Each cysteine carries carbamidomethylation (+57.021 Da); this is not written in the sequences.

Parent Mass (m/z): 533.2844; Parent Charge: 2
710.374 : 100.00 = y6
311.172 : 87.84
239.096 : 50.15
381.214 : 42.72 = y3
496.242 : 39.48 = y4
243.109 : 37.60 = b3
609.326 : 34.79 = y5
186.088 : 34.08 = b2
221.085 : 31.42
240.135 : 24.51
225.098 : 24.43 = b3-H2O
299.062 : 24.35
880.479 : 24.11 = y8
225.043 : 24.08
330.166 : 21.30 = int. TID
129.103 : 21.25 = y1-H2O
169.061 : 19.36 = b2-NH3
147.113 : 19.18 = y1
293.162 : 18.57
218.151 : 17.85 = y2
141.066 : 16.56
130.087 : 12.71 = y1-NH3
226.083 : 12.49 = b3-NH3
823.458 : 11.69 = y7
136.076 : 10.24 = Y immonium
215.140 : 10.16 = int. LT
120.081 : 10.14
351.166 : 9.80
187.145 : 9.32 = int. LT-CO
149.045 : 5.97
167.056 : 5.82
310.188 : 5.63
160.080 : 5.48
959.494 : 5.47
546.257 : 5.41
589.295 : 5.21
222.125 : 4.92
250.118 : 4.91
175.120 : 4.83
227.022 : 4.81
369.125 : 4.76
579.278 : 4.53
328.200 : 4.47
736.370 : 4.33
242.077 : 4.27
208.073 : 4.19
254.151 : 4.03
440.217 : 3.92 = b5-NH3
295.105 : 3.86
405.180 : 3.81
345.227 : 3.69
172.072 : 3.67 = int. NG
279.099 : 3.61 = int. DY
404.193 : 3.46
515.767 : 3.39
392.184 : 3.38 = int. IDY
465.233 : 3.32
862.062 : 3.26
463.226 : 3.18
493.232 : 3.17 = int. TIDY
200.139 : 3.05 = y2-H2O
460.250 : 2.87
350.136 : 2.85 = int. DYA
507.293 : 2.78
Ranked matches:
#1 ANGLTIDYAK | 99%
Modifications: none | Molecular formula: C47H76N12O16 | Backbone bonds with an ion: 8 of 9 | Measured neutral mass: 1064.554 Da

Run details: The specimen is from Homo sapiens. Digestion enzyme: trypsin. Precursor fragmentation: HCD.